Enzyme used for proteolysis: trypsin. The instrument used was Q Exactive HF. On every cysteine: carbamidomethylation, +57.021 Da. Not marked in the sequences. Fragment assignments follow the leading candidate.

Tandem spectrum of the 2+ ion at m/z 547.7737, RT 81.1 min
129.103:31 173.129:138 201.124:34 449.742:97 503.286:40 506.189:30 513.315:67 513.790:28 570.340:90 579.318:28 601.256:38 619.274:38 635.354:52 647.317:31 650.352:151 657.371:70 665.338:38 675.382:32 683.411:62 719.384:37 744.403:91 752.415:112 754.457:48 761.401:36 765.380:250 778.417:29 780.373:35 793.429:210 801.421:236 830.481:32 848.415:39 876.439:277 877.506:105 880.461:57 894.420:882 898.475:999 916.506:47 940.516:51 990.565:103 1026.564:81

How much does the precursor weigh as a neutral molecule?
1093.533 Da, where the mass equals 2 times (m/z − 1.00728).

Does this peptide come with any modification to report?
No reportable modification.

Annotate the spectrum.
y(4) (503.286), y(5) +F (650.352), y(6) +D (765.380), y(7) +E (894.420), b(2) +SL (201.124), y(1)-18 (129.103), a(2) (173.129), internal EDFN (506.189)

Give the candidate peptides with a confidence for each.
SLEDFNIEK, probability 99%

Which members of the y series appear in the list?
y4, y5, y6 and y7.

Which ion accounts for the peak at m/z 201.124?
The peak at m/z 201.124 belongs to b(2), i.e. the first 2 residues (SL), charge 1+.

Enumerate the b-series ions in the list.
b2.